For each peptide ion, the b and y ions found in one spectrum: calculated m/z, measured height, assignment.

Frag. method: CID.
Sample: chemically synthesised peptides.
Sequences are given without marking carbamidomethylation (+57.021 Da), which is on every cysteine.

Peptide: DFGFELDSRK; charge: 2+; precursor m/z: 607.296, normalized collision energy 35
263.103 -> 6 (b2), 303.214 -> 1 (y2), 309.682 -> 1 (y5^2),
320.124 -> 12 (b3), 374.203 -> 2 (y6^2), 390.246 -> 23 (y3),
447.738 -> 8 (y7^2), 467.193 -> 5 (b4), 476.248 -> 38 (y8^2),
505.273 -> 13 (y4), 534.243 -> 1 (b9^2), 549.783 -> 100 (y9^2),
596.235 -> 5 (b5), 618.357 -> 15 (y5), 709.319 -> 4 (b6),
747.400 -> 27 (y6), 824.346 -> 7 (b7), 894.468 -> 5 (y7),
911.378 -> 1 (b8), 951.489 -> 13 (y8), 1067.479 -> 4 (b9),
1098.558 -> 1 (y9)

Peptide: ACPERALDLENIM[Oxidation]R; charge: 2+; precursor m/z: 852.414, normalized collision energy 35
322.154 -> 1 (y2), 435.238 -> 1 (y3), 453.721 -> 1 (y7^2),
458.170 -> 1 (b4), 510.263 -> 1 (y8^2), 545.782 -> 1 (y9^2),
549.281 -> 7 (y4), 578.277 -> 1 (b10^2), 614.271 -> 3 (b5),
623.832 -> 6 (y10^2), 635.298 -> 1 (b11^2), 678.324 -> 2 (y5),
685.309 -> 2 (b6), 688.354 -> 1 (y11^2), 736.880 -> 6 (y12^2),
765.358 -> 2 (b13^2), 791.408 -> 51 (y6), 798.393 -> 7 (b7),
906.435 -> 3 (y7), 913.420 -> 100 (b8), 1019.519 -> 1 (y8),
1026.504 -> 2 (b9), 1090.556 -> 2 (y9), 1155.546 -> 12 (b10),
1246.657 -> 1 (y10), 1269.589 -> 2 (b11), 1382.673 -> 2 (b12),
1529.709 -> 4 (b13)

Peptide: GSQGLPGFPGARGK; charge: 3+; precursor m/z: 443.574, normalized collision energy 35
145.061 -> 2 (b2), 147.113 -> 1 (y1), 180.621 -> 1 (y3^2),
204.134 -> 1 (y2), 216.140 -> 1 (y4^2), 244.651 -> 1 (y5^2),
273.119 -> 3 (b3), 293.177 -> 13 (y6^2), 330.141 -> 2 (b4),
360.235 -> 1 (y3), 366.711 -> 3 (y7^2), 395.222 -> 1 (y8^2),
443.748 -> 1 (y9^2), 488.294 -> 2 (y5), 500.290 -> 6 (y10^2),
528.801 -> 100 (y11^2), 540.278 -> 1 (b6), 563.294 -> 1 (b12^2),
585.347 -> 21 (y6), 591.804 -> 1 (b13^2), 592.830 -> 28 (y12^2),
597.299 -> 1 (b7), 636.346 -> 1 (y13^2), 732.415 -> 1 (y7),
744.367 -> 1 (b8), 789.437 -> 1 (y8), 841.420 -> 1 (b9),
886.489 -> 1 (y9), 898.442 -> 1 (b10), 999.573 -> 1 (y10),
1056.595 -> 1 (y11)

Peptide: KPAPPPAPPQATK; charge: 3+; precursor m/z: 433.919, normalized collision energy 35
147.113 -> 1 (y1), 197.626 -> 1 (b4^2), 224.132 -> 1 (y4^2),
226.155 -> 4 (b2), 246.152 -> 20 (b5^2), 248.160 -> 1 (y2),
272.658 -> 1 (y5^2), 294.679 -> 28 (b6^2), 297.192 -> 1 (b3),
319.198 -> 1 (y3), 321.184 -> 100 (y6^2), 330.197 -> 70 (b7^2),
356.703 -> 1 (y7^2), 378.724 -> 14 (b8^2), 394.245 -> 10 (b4),
405.229 -> 2 (y8^2), 447.256 -> 1 (y4), 453.756 -> 1 (y9^2),
491.279 -> 6 (b10^2), 491.298 -> 6 (b5), 502.282 -> 1 (y10^2),
537.801 -> 5 (y11^2), 544.309 -> 14 (y5), 577.322 -> 1 (b12^2),
586.327 -> 1 (y12^2), 588.350 -> 1 (b6), 641.362 -> 63 (y6),
659.388 -> 42 (b7), 712.399 -> 5 (y7), 809.452 -> 5 (y8),
906.504 -> 1 (y9), 1003.557 -> 1 (y10)

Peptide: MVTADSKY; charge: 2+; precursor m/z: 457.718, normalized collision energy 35
182.081 -> 6 (y1), 231.116 -> 32 (b2), 292.140 -> 1 (y5^2),
310.176 -> 1 (y2), 332.164 -> 6 (b3), 342.664 -> 3 (y6^2),
367.181 -> 2 (b7^2), 392.198 -> 1 (y7^2), 397.208 -> 10 (y3),
403.201 -> 2 (b4), 512.235 -> 8 (y4), 518.228 -> 6 (b5),
583.272 -> 9 (y5), 605.260 -> 1 (b6), 684.320 -> 100 (y6),
733.355 -> 13 (b7), 783.388 -> 6 (y7)

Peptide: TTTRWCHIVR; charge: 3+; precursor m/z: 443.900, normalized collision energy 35
175.119 -> 14 (y1), 194.139 -> 1 (y3^2), 203.103 -> 8 (b2),
230.629 -> 1 (b4^2), 262.669 -> 8 (y4^2), 274.187 -> 18 (y2),
304.150 -> 1 (b3), 323.669 -> 1 (b5^2), 342.684 -> 4 (y5^2),
387.271 -> 31 (y3), 403.684 -> 5 (b6^2), 435.724 -> 11 (y6^2),
460.251 -> 2 (b4), 472.214 -> 14 (b7^2), 513.774 -> 8 (y7^2),
524.330 -> 21 (y4), 528.756 -> 11 (b8^2), 564.298 -> 100 (y8^2),
578.290 -> 3 (b9^2), 614.822 -> 48 (y9^2), 646.331 -> 2 (b5),
684.361 -> 3 (y5), 806.361 -> 6 (b6), 870.440 -> 2 (y6),
943.420 -> 2 (b7), 1056.504 -> 1 (b8)

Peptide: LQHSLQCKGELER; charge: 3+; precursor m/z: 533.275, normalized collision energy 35
175.119 -> 2 (y1), 209.126 -> 1 (y3^2), 233.624 -> 1 (b4^2),
242.150 -> 11 (b2), 290.166 -> 1 (b5^2), 302.158 -> 1 (y5^2),
304.162 -> 1 (y2), 354.195 -> 1 (b6^2), 366.206 -> 1 (y6^2),
379.209 -> 7 (b3), 417.246 -> 5 (y3), 434.211 -> 1 (b7^2),
446.221 -> 3 (y7^2), 466.241 -> 3 (b4), 498.258 -> 4 (b8^2),
510.251 -> 4 (y8^2), 546.288 -> 2 (y4), 566.793 -> 7 (y9^2),
579.325 -> 2 (b5), 591.290 -> 3 (b10^2), 603.310 -> 22 (y5),
610.309 -> 24 (y10^2), 647.832 -> 1 (b11^2), 678.838 -> 100 (y11^2),
707.383 -> 3 (b6), 712.354 -> 4 (b12^2), 731.405 -> 3 (y6),
742.867 -> 2 (y12^2), 867.414 -> 3 (b7), 891.435 -> 3 (y7),
995.509 -> 1 (b8), 1019.494 -> 1 (y8), 1052.531 -> 1 (b9),
1132.578 -> 1 (y9), 1219.610 -> 1 (y10)

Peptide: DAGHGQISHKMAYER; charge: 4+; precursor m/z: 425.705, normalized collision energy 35
175.119 -> 1 (y1), 187.071 -> 4 (b2), 191.079 -> 1 (b4^2),
219.590 -> 1 (b5^2), 234.116 -> 1 (y3^2), 244.093 -> 1 (b3),
266.471 -> 1 (y6^3), 269.635 -> 1 (y4^2), 283.620 -> 1 (b6^2),
301.807 -> 1 (b9^3), 304.162 -> 1 (y2), 312.157 -> 1 (y7^3),
335.155 -> 1 (y5^2), 340.162 -> 1 (b7^2), 341.168 -> 3 (y8^3),
344.505 -> 1 (b10^3), 381.152 -> 1 (b4), 383.678 -> 1 (b8^2),
388.186 -> 1 (b11^3), 399.202 -> 6 (y6^2), 411.865 -> 1 (b12^3),
421.549 -> 1 (y10^3), 438.173 -> 1 (b5), 440.556 -> 3 (y11^3),
452.207 -> 1 (b9^2), 466.219 -> 1 (b13^3), 467.225 -> 8 (y3),
467.732 -> 8 (y7^2), 486.242 -> 4 (y12^3), 505.249 -> 100 (y13^3),
511.248 -> 15 (y8^2), 516.255 -> 2 (b10^2), 528.928 -> 12 (y14^3),
538.262 -> 3 (y4), 566.232 -> 2 (b6), 567.790 -> 5 (y9^2),
581.775 -> 1 (b11^2), 617.293 -> 1 (b12^2), 631.819 -> 1 (y10^2),
660.330 -> 4 (y11^2), 669.302 -> 2 (y5), 679.316 -> 1 (b7),
698.825 -> 1 (b13^2), 757.370 -> 1 (y13^2), 763.346 -> 1 (b14^2),
797.397 -> 1 (y6), 903.407 -> 1 (b9)

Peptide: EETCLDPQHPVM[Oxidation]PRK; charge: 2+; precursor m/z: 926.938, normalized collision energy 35
303.214 -> 1 (y2), 360.140 -> 1 (b3), 400.267 -> 5 (y3),
520.171 -> 2 (b4), 547.302 -> 2 (y4), 553.300 -> 9 (y9^2),
555.730 -> 1 (b9^2), 604.256 -> 1 (b10^2), 633.255 -> 2 (b5),
646.370 -> 1 (y5), 653.790 -> 1 (b11^2), 667.356 -> 1 (y11^2),
727.308 -> 1 (b12^2), 743.423 -> 37 (y6), 747.371 -> 3 (y12^2),
748.282 -> 32 (b6), 775.834 -> 1 (b13^2), 797.895 -> 7 (y13^2),
845.335 -> 1 (b7), 853.885 -> 7 (b14^2), 862.416 -> 14 (y14^2),
880.482 -> 10 (y7), 973.393 -> 4 (b8), 1008.541 -> 1 (y8),
1105.594 -> 100 (y9), 1110.452 -> 21 (b9), 1207.505 -> 1 (b10),
1220.620 -> 5 (y10), 1306.573 -> 3 (b11), 1333.704 -> 1 (y11),
1453.609 -> 5 (b12), 1706.762 -> 1 (b14)

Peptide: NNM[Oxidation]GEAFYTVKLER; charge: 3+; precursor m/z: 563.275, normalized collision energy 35
175.119 -> 2 (y1), 209.126 -> 1 (y3^2), 229.093 -> 10 (b2),
273.174 -> 1 (y4^2), 304.162 -> 1 (y2), 322.708 -> 2 (y5^2),
373.232 -> 6 (y6^2), 376.129 -> 10 (b3), 417.246 -> 6 (y3),
433.150 -> 2 (b4), 454.764 -> 16 (y7^2), 528.298 -> 22 (y8^2),
545.341 -> 28 (y4), 562.193 -> 1 (b5), 563.816 -> 1 (y9^2),
628.338 -> 13 (y10^2), 633.230 -> 1 (b6), 636.290 -> 1 (b11^2),
644.409 -> 4 (y5), 656.848 -> 86 (y11^2), 692.832 -> 1 (b12^2),
730.366 -> 100 (y12^2), 745.457 -> 6 (y6), 780.298 -> 3 (b7),
787.388 -> 4 (y13^2), 908.520 -> 4 (y7), 943.361 -> 1 (b8),
1044.409 -> 1 (b9), 1055.588 -> 1 (y8), 1126.625 -> 1 (y9),
1143.478 -> 1 (b10)

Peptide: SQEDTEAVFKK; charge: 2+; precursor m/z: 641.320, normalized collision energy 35
216.098 -> 22 (b2), 275.208 -> 7 (y2), 345.140 -> 8 (b3),
361.216 -> 1 (y6^2), 411.740 -> 2 (y7^2), 422.276 -> 32 (y3),
460.167 -> 12 (b4), 469.253 -> 1 (y8^2), 521.345 -> 15 (y4),
533.774 -> 18 (y9^2), 561.215 -> 3 (b5), 568.267 -> 2 (b10^2),
592.382 -> 27 (y5), 597.804 -> 8 (y10^2), 690.258 -> 5 (b6),
721.424 -> 15 (y6), 761.295 -> 6 (b7), 822.472 -> 44 (y7),
860.363 -> 14 (b8), 937.499 -> 50 (y8), 1007.432 -> 8 (b9),
1066.542 -> 100 (y9), 1135.527 -> 3 (b10), 1194.600 -> 1 (y10)

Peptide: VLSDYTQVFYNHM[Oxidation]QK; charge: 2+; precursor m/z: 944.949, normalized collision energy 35
275.171 -> 1 (y2), 300.192 -> 1 (b3), 415.219 -> 5 (b4),
422.207 -> 13 (y3), 492.224 -> 4 (y7^2), 559.266 -> 20 (y4),
578.282 -> 7 (b5), 605.787 -> 2 (y9^2), 656.311 -> 16 (y10^2),
673.309 -> 34 (y5), 679.330 -> 7 (b6), 734.349 -> 1 (b12^2),
737.843 -> 38 (y11^2), 795.356 -> 15 (y12^2), 807.388 -> 25 (b7),
836.372 -> 51 (y6), 838.872 -> 31 (y13^2), 895.414 -> 8 (y14^2),
906.457 -> 32 (b8), 983.440 -> 100 (y7), 1053.525 -> 13 (b9),
1082.509 -> 43 (y8), 1210.567 -> 21 (y9), 1216.589 -> 12 (b10),
1311.615 -> 23 (y10), 1330.631 -> 4 (b11), 1467.690 -> 13 (b12),
1474.678 -> 7 (y11), 1589.705 -> 1 (y12), 1614.726 -> 6 (b13),
1676.737 -> 3 (y13), 1742.784 -> 3 (b14)